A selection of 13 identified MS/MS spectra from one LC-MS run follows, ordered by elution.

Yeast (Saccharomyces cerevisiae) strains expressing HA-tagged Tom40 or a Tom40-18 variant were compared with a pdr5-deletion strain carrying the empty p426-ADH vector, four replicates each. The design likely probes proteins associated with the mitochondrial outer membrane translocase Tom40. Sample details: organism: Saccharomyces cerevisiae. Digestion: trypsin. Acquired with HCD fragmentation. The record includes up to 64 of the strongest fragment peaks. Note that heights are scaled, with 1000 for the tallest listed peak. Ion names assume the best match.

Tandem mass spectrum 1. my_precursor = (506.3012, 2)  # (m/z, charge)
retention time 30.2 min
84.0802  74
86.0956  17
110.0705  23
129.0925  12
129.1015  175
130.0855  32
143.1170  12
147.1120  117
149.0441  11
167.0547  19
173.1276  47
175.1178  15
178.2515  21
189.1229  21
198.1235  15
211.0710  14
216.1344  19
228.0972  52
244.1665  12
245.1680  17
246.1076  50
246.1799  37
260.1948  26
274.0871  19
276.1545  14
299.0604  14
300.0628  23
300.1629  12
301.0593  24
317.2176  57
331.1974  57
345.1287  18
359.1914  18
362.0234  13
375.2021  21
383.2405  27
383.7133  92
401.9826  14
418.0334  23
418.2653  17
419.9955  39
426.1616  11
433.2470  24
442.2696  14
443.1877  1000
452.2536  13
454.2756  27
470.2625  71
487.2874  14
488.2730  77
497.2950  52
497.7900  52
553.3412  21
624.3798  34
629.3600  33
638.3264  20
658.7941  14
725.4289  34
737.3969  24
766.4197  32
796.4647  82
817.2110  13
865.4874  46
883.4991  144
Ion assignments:
- y1+ +K, 147.1120
- y2+ +V, 246.1799
- y3+ +H, 383.2405
- y4+ +A, 454.2756
- y5+ +V, 553.3412
- y6+ +A, 624.3798
- y7+ +T, 725.4289
- y8+ +A, 796.4647
- y9+ +S, 883.4991
- b2+ +KS, 216.1344
- b7+, 629.3600
- b8+ +H, 766.4197
- b8++, 383.7133
- b9+ +V, 865.4874
- b9++, 433.2470
- y1-H2O+, 129.1015
- y1-NH3+, 130.0855
- b2-H2O+, 198.1235
- b8-NH3++, 375.2021
- prec-H2O++, 497.2950
- prec-NH3++, 497.7900
- imm. K-NH3, 84.0802
- imm. H, 110.0705
Call: KSATAVAHVK (confidence 0.99)

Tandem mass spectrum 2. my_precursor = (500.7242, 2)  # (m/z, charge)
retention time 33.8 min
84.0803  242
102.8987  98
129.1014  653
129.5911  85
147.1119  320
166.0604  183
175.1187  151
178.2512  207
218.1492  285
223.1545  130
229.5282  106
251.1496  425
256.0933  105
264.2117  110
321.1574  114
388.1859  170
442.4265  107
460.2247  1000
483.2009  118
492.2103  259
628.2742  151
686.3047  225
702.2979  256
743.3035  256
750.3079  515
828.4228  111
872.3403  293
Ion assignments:
- y1+ +K, 147.1119
- y2+ +C[+71.0371], 321.1574
- y5+ +YGS, 628.2742
- y6+ +D, 743.3035
- y7+ +E, 872.3403
- y1-H2O+, 129.1014
- prec-NH3++, 492.2103
- imm. K-NH3, 84.0803
Call: KEDYGSC[+71.0371]K (confidence 0.90)

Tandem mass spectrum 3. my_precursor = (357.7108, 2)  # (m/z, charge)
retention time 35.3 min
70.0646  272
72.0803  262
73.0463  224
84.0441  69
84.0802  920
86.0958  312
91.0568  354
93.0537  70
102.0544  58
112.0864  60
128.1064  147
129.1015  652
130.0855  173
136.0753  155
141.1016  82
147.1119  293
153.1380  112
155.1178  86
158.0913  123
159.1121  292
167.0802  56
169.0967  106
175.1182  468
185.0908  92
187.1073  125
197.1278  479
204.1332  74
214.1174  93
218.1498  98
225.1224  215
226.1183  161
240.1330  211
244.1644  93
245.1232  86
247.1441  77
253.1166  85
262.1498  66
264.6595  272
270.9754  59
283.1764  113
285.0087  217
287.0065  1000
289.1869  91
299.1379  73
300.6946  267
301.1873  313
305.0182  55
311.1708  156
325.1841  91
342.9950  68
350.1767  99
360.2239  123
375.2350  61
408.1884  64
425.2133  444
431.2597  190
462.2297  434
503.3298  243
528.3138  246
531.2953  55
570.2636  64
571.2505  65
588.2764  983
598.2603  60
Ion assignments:
- y1+ +K, 147.1119
- y2+ +A, 218.1498
- y3+ +A, 289.1869
- y4+ +A, 360.2239
- y5+ +A, 431.2597
- y6+ +P, 528.3138
- y6++, 264.6595
- b2+ +VS, 187.1073
- y1-H2O+, 129.1015
- y1-NH3+, 130.0855
- b2-H2O+, 169.0967
- a2+, 159.1121
- imm. P, 70.0646
- imm. V, 72.0803
- imm. K-NH3, 84.0802
Call: VSPAAAAK (confidence 0.99)

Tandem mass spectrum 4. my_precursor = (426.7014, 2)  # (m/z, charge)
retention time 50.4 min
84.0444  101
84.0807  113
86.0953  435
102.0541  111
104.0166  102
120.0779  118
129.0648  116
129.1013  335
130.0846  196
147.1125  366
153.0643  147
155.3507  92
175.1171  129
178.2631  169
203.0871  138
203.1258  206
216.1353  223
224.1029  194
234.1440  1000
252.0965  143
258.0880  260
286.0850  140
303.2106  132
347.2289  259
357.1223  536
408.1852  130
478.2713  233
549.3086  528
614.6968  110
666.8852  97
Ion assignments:
- y1+ +K, 147.1125
- y2+ +S, 234.1440
- y3+ +I, 347.2289
- y4+ +M, 478.2713
- y5+ +A, 549.3086
- y1-H2O+, 129.1013
- y1-NH3+, 130.0846
- y2-H2O+, 216.1353
- b2-H2O+, 286.0850
- b3-H2O+, 357.1223
- a1+, 102.0541
- int(AM), 203.0871
- imm. E-H2O, 84.0444
- imm. K-NH3, 84.0807
- imm. L/I, 86.0953
Call: EC[+71.0371]AMISK (confidence 0.90)

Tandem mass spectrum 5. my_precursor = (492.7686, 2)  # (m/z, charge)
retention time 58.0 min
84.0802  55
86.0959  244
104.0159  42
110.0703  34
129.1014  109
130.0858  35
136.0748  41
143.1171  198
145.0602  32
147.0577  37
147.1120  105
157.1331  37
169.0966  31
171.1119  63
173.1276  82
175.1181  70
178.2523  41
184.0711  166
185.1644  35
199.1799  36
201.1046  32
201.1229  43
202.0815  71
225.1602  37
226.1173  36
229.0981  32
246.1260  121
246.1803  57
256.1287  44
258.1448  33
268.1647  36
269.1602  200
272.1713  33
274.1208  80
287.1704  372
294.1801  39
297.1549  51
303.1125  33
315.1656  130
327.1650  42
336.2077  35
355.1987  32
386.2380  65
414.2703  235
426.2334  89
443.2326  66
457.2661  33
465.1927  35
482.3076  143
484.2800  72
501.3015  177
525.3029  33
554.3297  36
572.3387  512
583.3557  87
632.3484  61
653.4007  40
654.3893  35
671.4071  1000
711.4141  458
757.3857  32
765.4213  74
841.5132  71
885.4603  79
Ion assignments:
- y1+ +R, 175.1181
- y2+ +P, 272.1713
- y4+ +PL, 482.3076
- y5+ +T, 583.3557
- y6+ +A, 654.3893
- y7+ +G, 711.4141
- y8+ +C[+71.0371], 885.4603
- y8++, 443.2326
- b2+ +VC[+71.0371], 274.1208
- a2+, 246.1260
- int(C[+71.0371]GA), 303.1125
- int(GATP), 327.1650
- imm. L/I, 86.0959
Call: VC[+71.0371]GATPLPR (confidence 0.90)

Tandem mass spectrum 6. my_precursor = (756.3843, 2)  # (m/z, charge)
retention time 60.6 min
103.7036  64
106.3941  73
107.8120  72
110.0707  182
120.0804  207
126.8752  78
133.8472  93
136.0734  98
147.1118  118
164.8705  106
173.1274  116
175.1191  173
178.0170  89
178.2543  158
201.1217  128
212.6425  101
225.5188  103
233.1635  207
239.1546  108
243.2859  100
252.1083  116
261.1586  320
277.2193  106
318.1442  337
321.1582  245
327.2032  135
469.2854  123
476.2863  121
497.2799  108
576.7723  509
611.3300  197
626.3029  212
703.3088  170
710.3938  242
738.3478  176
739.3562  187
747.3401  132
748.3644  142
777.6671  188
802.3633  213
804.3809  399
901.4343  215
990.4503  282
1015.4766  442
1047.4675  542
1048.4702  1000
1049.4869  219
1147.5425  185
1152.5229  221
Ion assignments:
- y1+ +K, 147.1118
- y2+ +C[+71.0371], 321.1582
- y5+ +C[+71.0371]HA, 703.3088
- y6+ +V, 802.3633
- y7+ +V, 901.4343
- y8+ +N, 1015.4766
- y9+ +H, 1152.5229
- y9++, 576.7723
- y10++ +V, 626.3029
- b2+ +LF, 261.1586
- b4+ +VH, 497.2799
- b5+ +N, 611.3300
- b6+ +V, 710.3938
- a2+, 233.1635
- imm. H, 110.0707
- imm. F, 120.0804
Call: LFVHNVVC[+71.0371]HAC[+71.0371]K (confidence 0.90)

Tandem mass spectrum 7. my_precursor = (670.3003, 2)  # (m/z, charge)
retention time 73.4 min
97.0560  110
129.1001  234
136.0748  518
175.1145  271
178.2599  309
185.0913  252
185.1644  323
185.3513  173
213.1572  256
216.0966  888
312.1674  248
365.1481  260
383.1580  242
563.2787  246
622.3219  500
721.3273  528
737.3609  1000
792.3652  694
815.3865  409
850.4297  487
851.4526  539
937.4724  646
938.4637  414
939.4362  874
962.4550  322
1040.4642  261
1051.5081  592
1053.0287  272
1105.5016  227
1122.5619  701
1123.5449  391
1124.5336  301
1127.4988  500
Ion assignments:
- y6+, 721.3273
- y7+ +A, 792.3652
- y8+ +F, 939.4362
- y9+ +T, 1040.4642
- y10+ +S, 1127.4988
- b4-H2O+, 383.1580
- a2+, 185.0913
- int(ASG), 216.0966
Call: DPSTFASGC[+71.0371]LDR (confidence 0.90)

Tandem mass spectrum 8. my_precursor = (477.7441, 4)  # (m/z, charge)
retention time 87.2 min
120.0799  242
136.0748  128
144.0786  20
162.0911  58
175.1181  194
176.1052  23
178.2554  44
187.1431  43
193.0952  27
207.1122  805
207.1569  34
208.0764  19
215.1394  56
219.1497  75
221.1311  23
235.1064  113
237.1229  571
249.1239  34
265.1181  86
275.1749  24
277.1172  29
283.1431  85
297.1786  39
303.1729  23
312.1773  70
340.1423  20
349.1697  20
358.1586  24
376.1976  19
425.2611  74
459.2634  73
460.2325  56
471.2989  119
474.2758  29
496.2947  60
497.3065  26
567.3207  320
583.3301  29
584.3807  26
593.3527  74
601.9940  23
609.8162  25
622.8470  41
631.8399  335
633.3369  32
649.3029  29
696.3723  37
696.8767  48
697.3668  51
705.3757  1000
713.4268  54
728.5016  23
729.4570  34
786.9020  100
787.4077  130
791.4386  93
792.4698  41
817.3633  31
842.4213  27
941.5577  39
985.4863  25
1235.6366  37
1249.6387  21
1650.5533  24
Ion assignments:
- y1+ +R, 175.1181
- y2+ +H, 312.1773
- y3+ +I, 425.2611
- y4+ +A, 496.2947
- y5+ +P, 593.3527
- y5++, 297.1786
- y7+ +PT, 791.4386
- y8++ +R, 474.2758
- y9++ +W, 567.3207
- y10++ +E, 631.8399
- y11++ +F, 705.3757
- y12++ +Y, 786.9020
- b2+ +SF, 235.1064
- y10-H2O++, 622.8470
- y11-H2O++, 696.3723
- b10-H2O++, 649.3029
- a2+, 207.1122
- int(TY-CO), 237.1229
- int(FT), 249.1239
- int(TY), 265.1181
- int(FE), 277.1172
- imm. F, 120.0799
- imm. Y, 136.0748
- y11-H2O++ M+1, 696.8767
- y12++ M+1, 787.4077
Call: SFTYFEWRPTPAIHR (confidence 0.99)

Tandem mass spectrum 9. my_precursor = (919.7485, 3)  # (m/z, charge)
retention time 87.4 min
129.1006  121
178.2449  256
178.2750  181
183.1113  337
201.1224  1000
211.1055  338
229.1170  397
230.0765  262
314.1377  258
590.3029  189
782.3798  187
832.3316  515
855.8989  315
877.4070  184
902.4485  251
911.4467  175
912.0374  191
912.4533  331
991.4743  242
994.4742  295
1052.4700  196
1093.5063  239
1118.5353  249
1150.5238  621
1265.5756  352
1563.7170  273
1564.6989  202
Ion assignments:
- y7+, 877.4070
- y8+ +N, 991.4743
- y13+, 1563.7170
- y14++ +F, 855.8989
- y15++ +L, 912.4533
- y19++, 1150.5238
- b2+ +EV, 229.1170
- b12+, 1265.5756
- y18-NH3++, 1093.5063
- y19-CH4SO++, 1118.5353
- b2-H2O+, 211.1055
- a2+, 201.1224
- int(GGD), 230.0765
- int(DPT), 314.1377
Call: EVGGDPTDYLFAEDKENALM[+15.9949]EQNR (confidence 0.90)

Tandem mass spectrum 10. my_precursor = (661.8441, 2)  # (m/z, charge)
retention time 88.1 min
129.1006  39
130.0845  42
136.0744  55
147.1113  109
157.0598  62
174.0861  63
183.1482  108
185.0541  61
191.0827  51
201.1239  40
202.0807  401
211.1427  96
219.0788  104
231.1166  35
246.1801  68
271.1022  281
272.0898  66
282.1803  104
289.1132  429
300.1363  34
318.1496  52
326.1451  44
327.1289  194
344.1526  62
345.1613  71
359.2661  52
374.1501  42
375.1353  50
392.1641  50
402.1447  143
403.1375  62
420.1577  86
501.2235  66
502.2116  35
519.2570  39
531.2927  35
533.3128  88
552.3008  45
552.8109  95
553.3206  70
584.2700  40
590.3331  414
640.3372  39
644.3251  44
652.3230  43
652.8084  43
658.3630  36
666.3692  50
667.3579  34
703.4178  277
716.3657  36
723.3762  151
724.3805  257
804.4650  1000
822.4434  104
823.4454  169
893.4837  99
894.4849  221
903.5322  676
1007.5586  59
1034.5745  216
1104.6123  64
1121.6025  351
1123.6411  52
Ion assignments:
- y1+ +K, 147.1113
- y2+ +V, 246.1801
- y3+ +L, 359.2661
- y4+ +C[+71.0371], 533.3128
- y5+ +G, 590.3331
- y6+ +L, 703.4178
- y7+ +T, 804.4650
- y8+ +V, 903.5322
- y9+ +M, 1034.5745
- y10+ +S, 1121.6025
- b2+ +SN, 202.0807
- b3+ +S, 289.1132
- b4+ +M, 420.1577
- y1-H2O+, 129.1006
- y1-NH3+, 130.0845
- y10-H2O++, 552.3008
- b2-NH3+, 185.0541
- b3-H2O+, 271.1022
- b3-NH3+, 272.0898
- b4-H2O+, 402.1447
- a2+, 174.0861
- int(VT), 201.1239
- int(SM), 219.0788
- int(MV), 231.1166
- int(SMV-H2O), 300.1363
- int(SMV), 318.1496
- int(LGC[+71.0371]), 345.1613
Call: SNSMVTLGC[+71.0371]LVK (confidence 0.90)

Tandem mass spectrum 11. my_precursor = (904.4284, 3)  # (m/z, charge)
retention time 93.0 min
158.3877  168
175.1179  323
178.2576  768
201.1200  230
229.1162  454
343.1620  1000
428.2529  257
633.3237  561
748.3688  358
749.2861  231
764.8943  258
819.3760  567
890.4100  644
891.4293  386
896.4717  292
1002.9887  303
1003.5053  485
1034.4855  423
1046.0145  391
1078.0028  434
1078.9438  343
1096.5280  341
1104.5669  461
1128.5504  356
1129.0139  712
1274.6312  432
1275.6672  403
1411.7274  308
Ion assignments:
- y1+ +R, 175.1179
- y5+, 633.3237
- y7+ +AD, 819.3760
- y8+ +A, 890.4100
- y9+ +L, 1003.5053
- y10+ +T, 1104.5669
- y13+ +HGL, 1411.7274
- y18++, 1034.4855
- y19++ +S, 1078.0028
- b2+ +LD, 229.1162
- b3+ +N, 343.1620
- a2+, 201.1200
Call: LDNLTSC[+71.0371]FTSM[+15.9949]HGLTLAADTEIDR (confidence 0.90)

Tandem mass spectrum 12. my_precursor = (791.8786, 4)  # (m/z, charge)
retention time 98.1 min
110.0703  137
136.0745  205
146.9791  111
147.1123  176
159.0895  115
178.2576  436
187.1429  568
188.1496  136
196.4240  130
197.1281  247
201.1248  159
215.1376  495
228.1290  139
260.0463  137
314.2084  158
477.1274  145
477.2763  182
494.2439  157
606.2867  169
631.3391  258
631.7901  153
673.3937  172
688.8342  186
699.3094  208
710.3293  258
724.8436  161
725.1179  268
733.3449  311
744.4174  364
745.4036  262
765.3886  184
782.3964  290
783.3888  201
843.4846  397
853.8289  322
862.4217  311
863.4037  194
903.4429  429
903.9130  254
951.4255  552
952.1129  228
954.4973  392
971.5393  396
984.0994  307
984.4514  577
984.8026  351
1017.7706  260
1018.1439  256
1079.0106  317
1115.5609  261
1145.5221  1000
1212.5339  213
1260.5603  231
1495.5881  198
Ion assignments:
- y1+ +K, 147.1123
- y6+, 733.3449
- y10+, 1145.5221
- y11+ +D, 1260.5603
- y12++ +H, 699.3094
- y18++, 1079.0106
- b2+ +IT, 215.1376
- b3+ +V, 314.2084
- b2-H2O+, 197.1281
- b14-H2O++, 782.3964
- a2+, 187.1429
- int(YLSI), 477.2763
- imm. H, 110.0703
- imm. Y, 136.0745
- imm. W, 159.0895
Call: ITVDEALEHPYLSIWHDPADEPVC[+71.0371]SEK (confidence 0.90)

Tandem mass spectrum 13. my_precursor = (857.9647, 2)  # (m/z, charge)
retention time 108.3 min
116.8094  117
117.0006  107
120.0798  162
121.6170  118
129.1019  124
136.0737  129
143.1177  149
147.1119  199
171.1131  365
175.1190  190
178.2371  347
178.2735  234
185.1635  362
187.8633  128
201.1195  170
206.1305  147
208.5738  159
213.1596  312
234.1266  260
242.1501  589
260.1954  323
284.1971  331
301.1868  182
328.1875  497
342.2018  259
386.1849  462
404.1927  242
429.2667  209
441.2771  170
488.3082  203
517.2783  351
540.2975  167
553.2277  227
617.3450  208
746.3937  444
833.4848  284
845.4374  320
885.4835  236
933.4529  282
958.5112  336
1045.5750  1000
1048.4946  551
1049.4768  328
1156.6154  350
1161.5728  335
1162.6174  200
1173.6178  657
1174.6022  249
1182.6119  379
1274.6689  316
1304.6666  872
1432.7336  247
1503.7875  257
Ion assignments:
- y1+ +R, 175.1190
- y8+, 933.4529
- y9+ +D, 1048.4946
- y10+ +L, 1161.5728
- y11+ +L, 1274.6689
- b2+ +VI, 213.1596
- b3+ +D, 328.1875
- b4+ +L, 441.2771
- a2+, 185.1635
Call: VIDLLLDIENSSLDR (confidence 0.99)